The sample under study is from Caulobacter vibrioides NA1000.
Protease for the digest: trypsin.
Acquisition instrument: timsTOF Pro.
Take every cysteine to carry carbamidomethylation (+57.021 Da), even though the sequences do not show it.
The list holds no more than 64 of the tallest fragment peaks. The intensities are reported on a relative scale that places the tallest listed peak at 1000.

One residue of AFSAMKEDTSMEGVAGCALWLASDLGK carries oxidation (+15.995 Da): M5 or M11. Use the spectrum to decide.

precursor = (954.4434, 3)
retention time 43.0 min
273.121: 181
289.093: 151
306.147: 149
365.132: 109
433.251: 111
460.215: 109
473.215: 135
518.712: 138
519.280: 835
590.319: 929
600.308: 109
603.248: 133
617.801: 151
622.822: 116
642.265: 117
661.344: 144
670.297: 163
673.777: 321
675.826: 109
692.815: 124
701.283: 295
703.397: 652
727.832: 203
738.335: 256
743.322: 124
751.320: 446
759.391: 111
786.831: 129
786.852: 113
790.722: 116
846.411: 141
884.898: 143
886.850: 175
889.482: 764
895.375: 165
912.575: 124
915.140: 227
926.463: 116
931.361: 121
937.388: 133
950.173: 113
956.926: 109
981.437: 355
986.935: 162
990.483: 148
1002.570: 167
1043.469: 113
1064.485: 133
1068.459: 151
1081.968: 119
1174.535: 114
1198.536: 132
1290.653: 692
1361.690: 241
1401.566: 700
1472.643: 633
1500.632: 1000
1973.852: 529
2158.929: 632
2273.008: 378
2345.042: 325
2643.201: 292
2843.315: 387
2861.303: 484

With the modification at M11, the peptide reads AFSAMKEDTSM[Oxidation]EGVAGCALWLASDLGK. Ion evidence (b9 at 981.437 and b10 at 1068.459) fits M11, not M5.

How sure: confident, 98%
Ions assigned: 306.147 [b3] | 519.280 [y5] | 590.319 [y6] | 701.283 [b13++] | 703.397 [y7] | 759.391 [y15++] | 889.482 [y8] | 981.437 [b9] | 986.935 [b19++] | 1002.570 [y9] | 1068.459 [b10] | 1290.653 [y12] | 1361.690 [y13] | 1401.566 [b13] | 1472.643 [a14] | 1500.632 [b14] | 2158.929 [b20] | 2643.201 [y25] | 2861.303 [prec]